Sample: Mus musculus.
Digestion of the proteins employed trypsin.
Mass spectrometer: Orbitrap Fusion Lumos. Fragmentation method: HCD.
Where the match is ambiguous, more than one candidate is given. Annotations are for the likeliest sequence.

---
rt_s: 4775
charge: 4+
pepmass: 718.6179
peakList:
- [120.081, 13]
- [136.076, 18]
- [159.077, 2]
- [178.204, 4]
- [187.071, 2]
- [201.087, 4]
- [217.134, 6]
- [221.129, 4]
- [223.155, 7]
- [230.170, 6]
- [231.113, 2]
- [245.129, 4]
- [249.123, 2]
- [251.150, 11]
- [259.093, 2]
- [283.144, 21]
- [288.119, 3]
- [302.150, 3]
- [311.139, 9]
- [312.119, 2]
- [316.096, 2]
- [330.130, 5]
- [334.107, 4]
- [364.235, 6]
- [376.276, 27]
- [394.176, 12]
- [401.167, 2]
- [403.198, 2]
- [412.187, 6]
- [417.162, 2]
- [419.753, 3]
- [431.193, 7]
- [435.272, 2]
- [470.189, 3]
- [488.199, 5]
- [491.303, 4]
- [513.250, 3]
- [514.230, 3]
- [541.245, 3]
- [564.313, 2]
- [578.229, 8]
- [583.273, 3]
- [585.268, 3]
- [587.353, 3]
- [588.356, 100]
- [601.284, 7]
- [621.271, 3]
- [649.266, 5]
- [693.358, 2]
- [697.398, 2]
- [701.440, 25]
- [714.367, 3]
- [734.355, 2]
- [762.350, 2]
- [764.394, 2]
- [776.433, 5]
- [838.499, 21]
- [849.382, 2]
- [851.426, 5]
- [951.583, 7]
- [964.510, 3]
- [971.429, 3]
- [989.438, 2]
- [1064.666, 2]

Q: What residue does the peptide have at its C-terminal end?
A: K (lysine).

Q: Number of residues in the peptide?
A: 23 residues long.

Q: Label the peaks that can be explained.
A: 376.276: y(1) +K[TMT6plex], 491.303: y(2) +D, 588.356: y(3) +P, 701.440: y(4) +L, 838.499: y(5) +H, 419.753: y(5)^2+, 951.583: y(6) +I, 1064.666: y(7) +L, 697.398: y(10)^2+ +EEA, 776.433: y(12)^2+ +SA, 311.139: b(2) +YF, 412.187: b(3) +T, 989.438: b(8), 394.176: b(3)-H2O, 541.245: b(4)-H2O, 971.429: b(8)-H2O, 283.144: a(2), 714.367: parent-NH3^4+, 159.077: SA internal, 187.071: GE internal, 201.087: AE internal, 217.134: FP-CO internal, 221.129: FT-CO internal, 223.155: IH-CO internal, 231.113: FT-H2O internal, 245.129: FP internal, 249.123: FT internal, 251.150: IH internal, 259.093: EE internal, 288.119: SAE internal, 302.150: PFG internal, 312.119: AEE-H2O internal, 316.096: GEM[Oxidation]-H2O internal, 330.130: AEE internal, 334.107: GEM[Oxidation] internal, 364.235: LIH internal, 401.167: AEEA internal, 417.162: SAEE internal, 431.193: PFGE internal, 435.272: ALIH internal, 578.229: PFGEM[Oxidation] internal, 649.266: PFGEM[Oxidation]A internal, 120.081: immonium F, 136.076: immonium Y, 230.170: whole tag

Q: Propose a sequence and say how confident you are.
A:
1. YFTFPFGEM[Oxidation]ALSAEEALIHLPDK[TMT6plex] (prob. 0.99)